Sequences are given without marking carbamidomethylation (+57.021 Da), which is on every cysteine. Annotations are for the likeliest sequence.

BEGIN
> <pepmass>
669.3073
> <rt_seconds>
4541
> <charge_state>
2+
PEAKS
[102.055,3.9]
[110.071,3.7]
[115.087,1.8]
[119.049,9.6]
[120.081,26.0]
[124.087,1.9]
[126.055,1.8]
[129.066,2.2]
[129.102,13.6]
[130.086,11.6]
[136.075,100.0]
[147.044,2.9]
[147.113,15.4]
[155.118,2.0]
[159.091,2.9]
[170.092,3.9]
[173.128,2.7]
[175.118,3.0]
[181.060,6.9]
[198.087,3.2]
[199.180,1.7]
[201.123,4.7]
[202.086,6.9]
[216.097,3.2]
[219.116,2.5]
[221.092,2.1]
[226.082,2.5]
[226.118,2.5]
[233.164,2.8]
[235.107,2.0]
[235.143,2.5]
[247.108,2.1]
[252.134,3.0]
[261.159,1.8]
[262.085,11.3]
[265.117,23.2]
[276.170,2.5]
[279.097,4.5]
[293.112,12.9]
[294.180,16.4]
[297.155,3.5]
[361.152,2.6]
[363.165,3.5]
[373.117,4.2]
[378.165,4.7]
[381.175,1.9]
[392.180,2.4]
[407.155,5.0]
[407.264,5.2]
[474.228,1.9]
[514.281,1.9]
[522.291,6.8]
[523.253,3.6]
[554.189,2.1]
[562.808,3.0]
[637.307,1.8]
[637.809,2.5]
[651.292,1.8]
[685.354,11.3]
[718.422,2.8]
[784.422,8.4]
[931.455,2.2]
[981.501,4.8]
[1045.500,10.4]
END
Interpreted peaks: {"136.075": "Imm-Y", "120.081": "Imm-F", "265.117": "a2", "294.180": "y2", "147.113": "y1", "129.102": "y1-H2O", "293.112": "b2", "130.086": "y1-NH3", "262.085": "int NM(+15.99)", "685.354": "y5", "1045.500": "y8", "784.422": "y6", "522.291": "y4", "407.264": "y3", "407.155": "b3", "981.501": "y8-CH4SO", "378.165": "int VYD", "279.097": "int YD", "102.055": "Imm-E", "523.253": "y8(2+)", "233.164": "int IF-CO", "361.152": "int NM(+15.99)V", "276.170": "y2-H2O", "637.809": "parent-CH4SO(2+) M+1", "219.116": "int M(+15.99)V-CO", "392.180": "int YDI", "931.455": "y7", "247.108": "int M(+15.99)V", "554.189": "b4", "261.159": "int IF", "637.307": "parent-CH4SO(2+)"}
Peptide matches:
1. YENM(+15.99)VYDIFK (0.99)
Elemental formula: C62H88N12O19S
Explained intensity: 76%
Bonds covered: 8 of 9
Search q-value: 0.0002
From protein: Bm10631 (17DIII, Q71TT6)
Residues: 92-101
Protein's organism: Brugia malayi
Measured neutral mass: 1336.600 Da

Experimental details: The sample was prepared from Brugia malayi. Sample conditions: material: microfilariae; time: microfilariae; treatment: PNGase F deglycosylation in 18O water; extract: total tryptic peptides (no enrichment). Digestion: trypsin. The instrument in this experiment was Q Exactive; ions were fragmented by HCD.